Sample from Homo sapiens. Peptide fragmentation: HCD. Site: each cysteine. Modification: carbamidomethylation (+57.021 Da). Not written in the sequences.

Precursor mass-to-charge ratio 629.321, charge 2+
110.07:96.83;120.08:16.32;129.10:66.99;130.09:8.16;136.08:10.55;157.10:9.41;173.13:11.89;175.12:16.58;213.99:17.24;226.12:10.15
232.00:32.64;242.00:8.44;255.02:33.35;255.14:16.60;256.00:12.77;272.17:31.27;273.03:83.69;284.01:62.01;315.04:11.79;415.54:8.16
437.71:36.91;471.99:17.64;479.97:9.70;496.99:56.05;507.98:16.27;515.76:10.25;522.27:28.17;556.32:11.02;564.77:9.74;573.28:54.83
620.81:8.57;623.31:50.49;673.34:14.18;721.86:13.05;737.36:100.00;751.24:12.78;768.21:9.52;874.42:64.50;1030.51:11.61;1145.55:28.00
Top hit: LNGVHNTSYPR - high
Theoretical neutral mass: 1256.6262 Da
Matched intensity: 50%
Protein: NAD-capped RNA hydrolase NUDT12 (NUDT12, Q9BQG2)
Organism: Homo sapiens
Measured neutral mass: 1256.627 Da
Residues whose order the peaks leave open: L1-N2, G3-V4, S8-Y9
Peaks accounted for: [(110.07, "H immonium"), (129.10, "int GV-CO"), (136.08, "Y immonium"), (157.10, "int GV"), (175.12, "y1"), (255.14, "y2-NH3"), (272.17, "y2"), (437.71, "y7++"), (515.76, "y9++"), (522.27, "y4"), (620.81, "precursor-NH3++"), (623.31, "y5"), (737.36, "y6"), (874.42, "y7"), (1030.51, "y9")]